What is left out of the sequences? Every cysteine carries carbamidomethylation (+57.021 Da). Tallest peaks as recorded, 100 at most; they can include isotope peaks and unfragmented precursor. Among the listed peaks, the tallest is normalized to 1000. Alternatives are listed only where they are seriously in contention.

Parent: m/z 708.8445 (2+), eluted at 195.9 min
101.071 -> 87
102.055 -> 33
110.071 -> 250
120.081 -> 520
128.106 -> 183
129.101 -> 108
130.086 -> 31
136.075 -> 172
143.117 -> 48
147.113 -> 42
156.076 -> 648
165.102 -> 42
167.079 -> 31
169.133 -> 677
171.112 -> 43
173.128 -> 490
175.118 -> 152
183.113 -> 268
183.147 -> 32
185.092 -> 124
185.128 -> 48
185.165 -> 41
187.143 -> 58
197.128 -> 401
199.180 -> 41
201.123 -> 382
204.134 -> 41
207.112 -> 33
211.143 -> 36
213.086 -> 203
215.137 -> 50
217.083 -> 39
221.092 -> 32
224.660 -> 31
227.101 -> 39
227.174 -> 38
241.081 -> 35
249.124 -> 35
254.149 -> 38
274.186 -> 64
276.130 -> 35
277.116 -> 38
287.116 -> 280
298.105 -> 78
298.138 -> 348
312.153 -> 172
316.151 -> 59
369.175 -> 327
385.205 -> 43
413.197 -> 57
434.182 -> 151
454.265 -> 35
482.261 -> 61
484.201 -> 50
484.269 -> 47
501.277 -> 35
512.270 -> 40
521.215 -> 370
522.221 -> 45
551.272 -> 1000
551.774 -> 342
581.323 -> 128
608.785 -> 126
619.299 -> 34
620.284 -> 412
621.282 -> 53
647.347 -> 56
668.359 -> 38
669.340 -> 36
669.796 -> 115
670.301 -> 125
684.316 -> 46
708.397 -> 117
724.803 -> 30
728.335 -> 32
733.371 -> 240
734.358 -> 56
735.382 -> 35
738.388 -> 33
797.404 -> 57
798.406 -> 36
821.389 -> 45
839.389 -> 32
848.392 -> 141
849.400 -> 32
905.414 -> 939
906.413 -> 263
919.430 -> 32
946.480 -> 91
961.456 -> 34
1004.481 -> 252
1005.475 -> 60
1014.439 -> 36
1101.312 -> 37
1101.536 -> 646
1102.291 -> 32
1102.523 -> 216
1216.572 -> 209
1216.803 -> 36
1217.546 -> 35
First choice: VTDPVGDIVSFMH
ID confidence: near certain
Modifications: none; Monoisotopic mass: 1415.6755 Da; Protein: FAS-associated factor 2 (FAF2, Q96CS3); Residues: 129-141; Protein's organism: Homo sapiens; Measured neutral mass: 1415.674 Da; Residues whose order the peaks leave open: V1-T2
Fragment assignments: 551.272 is y10++ | 905.414 is y8+ | 169.133 is PV-CO internal | 156.076 is y1+ | 1101.536 is y10+ | 120.081 is F immonium | 173.128 is a2+ | 620.284 is y5+ | 197.128 is PV internal | 201.123 is b2+ | 521.215 is y4+ | 298.138 is b3-H2O+ | 551.774 is y10++ iso1 | 369.175 is DPVG internal | 287.116 is y2+ | 183.113 is b2-H2O+ | 906.413 is y8+ iso1 | 1004.481 is y9+ | 110.071 is H immonium | 733.371 is y6+ | 1216.572 is y11+ | 213.086 is DP internal | 312.153 is DPV internal | 434.182 is y3+ | 848.392 is y7+ | 581.323 is PVGDIV internal | 608.785 is y11++ | 185.092 is DP-CO internal | 482.261 is PVGDI internal | 316.151 is b3+ | 413.197 is b4+ | 797.404 is b8+ | 621.282 is y5+ iso1 | 684.316 is b7+ | 522.221 is y4+ iso1 | 385.205 is a4+ | 512.270 is b5+ | 217.083 is TD internal | 254.149 is PVG internal | 798.406 is b8+ iso1 | 849.400 is y7+ iso1

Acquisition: Organism of origin: Homo sapiens. Experimental condition: material: colorectal tissue, microdissected cells (FFPE); clinical group: cancer. Precursor fragmentation: HCD.